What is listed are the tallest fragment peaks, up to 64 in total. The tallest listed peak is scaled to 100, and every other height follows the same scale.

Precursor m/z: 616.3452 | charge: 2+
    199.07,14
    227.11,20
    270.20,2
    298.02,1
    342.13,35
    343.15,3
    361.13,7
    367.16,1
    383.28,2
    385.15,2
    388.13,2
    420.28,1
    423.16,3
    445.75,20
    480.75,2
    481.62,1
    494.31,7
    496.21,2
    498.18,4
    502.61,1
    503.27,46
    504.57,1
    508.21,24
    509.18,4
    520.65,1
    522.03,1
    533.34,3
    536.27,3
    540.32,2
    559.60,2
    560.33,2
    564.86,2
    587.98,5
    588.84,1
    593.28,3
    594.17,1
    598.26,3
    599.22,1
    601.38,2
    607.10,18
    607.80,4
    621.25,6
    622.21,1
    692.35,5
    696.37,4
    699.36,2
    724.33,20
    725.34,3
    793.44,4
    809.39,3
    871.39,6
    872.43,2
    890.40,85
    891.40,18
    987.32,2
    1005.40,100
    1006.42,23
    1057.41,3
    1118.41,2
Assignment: LLDPTAIFWR - 99%
Chemical formula: C60H90N14O14
Cleavages seen: 9 of 9
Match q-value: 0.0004
Specificity: one end was not made by the enzyme
Marked peaks: {"a2": 199.07, "b2": 227.11, "b3": 342.13, "y2": 361.13, "y7²⁺": 445.75, "y8²⁺": 503.27, "y3": 508.21, "y3 iso1": 509.18, "b5": 540.32, "b6-H2O": 593.28, "b6-H2O iso1": 594.17, "precursor-H2O²⁺": 607.10, "y4": 621.25, "y4 iso1": 622.21, "y5": 692.35, "a7": 696.37, "b7": 724.33, "b7 iso1": 725.34, "y6": 793.44, "b8": 871.39, "y7": 890.40, "y7 iso1": 891.40, "y8": 1005.40, "y8 iso1": 1006.42, "b9": 1057.41, "y9": 1118.41}

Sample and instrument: Conditions of this sample: run type: standard; material: synthetic tryptic peptide pool. Fragmentation by CID; spectra measured on Orbitrap Fusion ETD. Expect fragment mass errors of up to 0.5 m/z. Material: synthetic peptides.